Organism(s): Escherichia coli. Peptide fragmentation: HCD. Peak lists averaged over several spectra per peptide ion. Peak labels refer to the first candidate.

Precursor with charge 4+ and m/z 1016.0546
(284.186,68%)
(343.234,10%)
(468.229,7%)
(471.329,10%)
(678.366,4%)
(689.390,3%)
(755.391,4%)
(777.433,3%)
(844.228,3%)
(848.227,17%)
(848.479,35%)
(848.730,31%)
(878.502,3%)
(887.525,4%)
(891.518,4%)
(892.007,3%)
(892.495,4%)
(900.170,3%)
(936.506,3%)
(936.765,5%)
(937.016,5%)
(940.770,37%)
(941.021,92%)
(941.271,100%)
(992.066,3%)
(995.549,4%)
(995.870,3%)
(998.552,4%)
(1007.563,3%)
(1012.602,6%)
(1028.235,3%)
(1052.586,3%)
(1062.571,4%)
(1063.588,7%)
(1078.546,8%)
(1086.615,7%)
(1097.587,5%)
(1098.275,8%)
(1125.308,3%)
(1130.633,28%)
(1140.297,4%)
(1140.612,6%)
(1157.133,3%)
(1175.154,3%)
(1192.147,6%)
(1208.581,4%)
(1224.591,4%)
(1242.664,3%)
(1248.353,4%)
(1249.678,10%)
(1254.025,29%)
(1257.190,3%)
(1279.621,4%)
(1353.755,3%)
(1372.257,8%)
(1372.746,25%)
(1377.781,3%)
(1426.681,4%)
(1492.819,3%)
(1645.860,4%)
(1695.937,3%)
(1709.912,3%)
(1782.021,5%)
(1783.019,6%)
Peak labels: 468.23 [b_4], 678.37 [b_6], 777.43 [b_7], 941.02 [b_18-17^2], 1062.57 [b_10], 1063.59 [b_20^2], 1192.15 [b_22^2]
Hits:
1) C(pyrocam)VKPPIVIGDISRPAPITVEWAKYAQSLTDKPVKGML (0.60)
2) something else (0.40)